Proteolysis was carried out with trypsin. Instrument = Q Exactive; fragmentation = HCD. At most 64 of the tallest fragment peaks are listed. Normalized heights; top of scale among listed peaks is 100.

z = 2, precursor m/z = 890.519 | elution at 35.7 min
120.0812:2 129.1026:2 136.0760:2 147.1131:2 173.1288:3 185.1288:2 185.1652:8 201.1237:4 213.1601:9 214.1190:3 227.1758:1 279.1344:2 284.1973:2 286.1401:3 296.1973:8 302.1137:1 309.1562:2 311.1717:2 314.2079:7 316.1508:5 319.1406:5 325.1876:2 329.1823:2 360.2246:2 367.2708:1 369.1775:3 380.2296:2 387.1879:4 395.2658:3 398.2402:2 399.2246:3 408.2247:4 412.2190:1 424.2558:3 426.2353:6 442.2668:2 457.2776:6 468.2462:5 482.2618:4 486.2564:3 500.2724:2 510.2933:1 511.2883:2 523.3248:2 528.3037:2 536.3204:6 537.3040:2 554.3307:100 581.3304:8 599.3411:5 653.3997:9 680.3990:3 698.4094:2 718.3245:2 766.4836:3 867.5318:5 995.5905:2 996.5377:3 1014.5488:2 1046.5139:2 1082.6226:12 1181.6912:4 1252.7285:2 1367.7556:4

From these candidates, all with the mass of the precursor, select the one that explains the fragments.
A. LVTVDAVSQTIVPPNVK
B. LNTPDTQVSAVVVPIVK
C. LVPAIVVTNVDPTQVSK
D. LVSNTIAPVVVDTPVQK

Best fit: A
Ion matches (b and y): 18 for A, 3 for B, 2 for C and 2 for D.

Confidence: confident, 99%
Ion assignments: 554.33 y5; 1082.62 y10; 213.16 b2; 653.40 y6; 581.33 b6-H2O; 185.17 a2; 296.20 b3-H2O; 314.21 b3; 457.28 y4; 316.15 internal-TVD; 867.53 y8; 599.34 b6; 408.22 internal-VPPN; 201.12 internal-VT; 1181.69 y11; 1367.76 y13; 387.19 internal-TVDA; 680.40 b7-H2O; 395.27 b4-H2O; 996.54 b10-H2O; 286.14 internal-VDA; 173.13 internal-VT-CO; 214.12 internal-NV; 766.48 y7; 698.41 b7; 995.59 y9; 537.30 y5-NH3; 309.16 internal-PPN; 442.27 internal-QTIV; 1252.73 y12; 311.17 internal-PNV; 147.11 y1; 1014.55 b10; 360.22 y3; 528.30 b5; 129.10 y1-H2O; 510.29 b5-H2O